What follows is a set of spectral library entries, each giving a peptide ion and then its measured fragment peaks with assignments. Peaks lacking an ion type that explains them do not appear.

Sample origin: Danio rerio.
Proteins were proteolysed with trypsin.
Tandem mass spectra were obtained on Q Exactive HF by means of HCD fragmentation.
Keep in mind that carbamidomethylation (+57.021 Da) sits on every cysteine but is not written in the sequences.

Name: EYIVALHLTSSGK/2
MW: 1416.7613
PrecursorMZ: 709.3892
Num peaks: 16
204.136 18 y2
265.119 73 a2
275.100 16 b2-H2O
293.113 85 b2
388.186 25 b3-H2O
406.198 50 b3
479.248 33 y5
506.787 25 y10++
563.336 25 y11++
592.332 38 y6
700.383 35 precursor-H2O++
729.391 62 y7
842.471 33 y8
913.515 100 y9
1012.579 79 y10
1125.655 34 y11
Posterior probability: 0.99